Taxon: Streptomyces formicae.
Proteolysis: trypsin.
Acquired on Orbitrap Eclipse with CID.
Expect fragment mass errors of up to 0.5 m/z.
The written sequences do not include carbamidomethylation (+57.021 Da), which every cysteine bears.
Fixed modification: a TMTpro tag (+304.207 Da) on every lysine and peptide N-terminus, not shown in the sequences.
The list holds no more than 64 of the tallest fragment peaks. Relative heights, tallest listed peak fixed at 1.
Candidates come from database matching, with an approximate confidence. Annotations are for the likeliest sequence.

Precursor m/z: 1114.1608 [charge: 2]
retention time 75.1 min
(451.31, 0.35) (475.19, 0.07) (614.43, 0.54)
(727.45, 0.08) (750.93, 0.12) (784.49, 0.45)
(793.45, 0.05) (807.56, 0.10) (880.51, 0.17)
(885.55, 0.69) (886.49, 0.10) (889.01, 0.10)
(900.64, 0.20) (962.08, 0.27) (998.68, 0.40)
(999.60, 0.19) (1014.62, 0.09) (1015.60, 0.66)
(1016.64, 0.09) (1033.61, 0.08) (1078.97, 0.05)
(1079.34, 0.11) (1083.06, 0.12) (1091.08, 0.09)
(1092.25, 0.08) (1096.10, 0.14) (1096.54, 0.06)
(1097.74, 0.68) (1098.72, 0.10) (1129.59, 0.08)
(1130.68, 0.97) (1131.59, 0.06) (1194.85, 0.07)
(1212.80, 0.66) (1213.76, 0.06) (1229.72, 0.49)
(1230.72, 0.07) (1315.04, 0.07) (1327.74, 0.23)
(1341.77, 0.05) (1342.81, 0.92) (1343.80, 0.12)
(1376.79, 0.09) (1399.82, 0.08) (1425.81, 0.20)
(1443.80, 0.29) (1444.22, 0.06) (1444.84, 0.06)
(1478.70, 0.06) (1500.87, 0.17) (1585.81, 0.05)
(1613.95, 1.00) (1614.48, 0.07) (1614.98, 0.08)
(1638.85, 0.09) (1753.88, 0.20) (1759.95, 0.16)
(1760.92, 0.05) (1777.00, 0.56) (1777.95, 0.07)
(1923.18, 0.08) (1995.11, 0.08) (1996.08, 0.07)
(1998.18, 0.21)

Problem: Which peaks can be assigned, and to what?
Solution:
y1 +K	451.31
y2 +Y	614.43
y3 +L	727.45
y4 +G	784.49
y5 +T	885.55
y6 +I	998.68
y7 +V	1097.74
y8 +D	1212.80
y9 +D	1327.74
b2 +YK	900.64
b3 +D	1015.60
b4 +D	1130.68
b5 +V	1229.72
b6 +I	1342.81
b7 +T	1443.80
b8 +G	1500.87
b8++	750.93
b9 +L	1613.95
b9++	807.56
b10 +Y	1777.00
b10++	889.01
y8-H2O	1194.85
b7-H2O	1425.81
b10-NH3 or y10	1759.95
y5 13C	886.49
y6 13C	999.60
b3 13C	1016.64
y7 13C	1098.72
b4 13C	1131.59
y8 13C	1213.76
b5 13C	1230.72
b6 13C	1343.80
b10 13C	1777.95

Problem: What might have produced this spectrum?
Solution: YKDDVITGLYK
Confidence: very high, 99%

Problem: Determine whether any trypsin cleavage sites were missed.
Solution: 1 skipped, after K2.

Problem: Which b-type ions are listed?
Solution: b2, b3, b4, b5, b6, b7, b8, b9 and b10.

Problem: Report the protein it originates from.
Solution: Dihydrolipoyl dehydrogenase (KY5_2165, A0A291Q6R6), residues 90 to 100.

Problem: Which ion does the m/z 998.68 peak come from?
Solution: At m/z 998.68 the ion is y6, which denotes the last 6 residues (ITGLYK), charge 1+.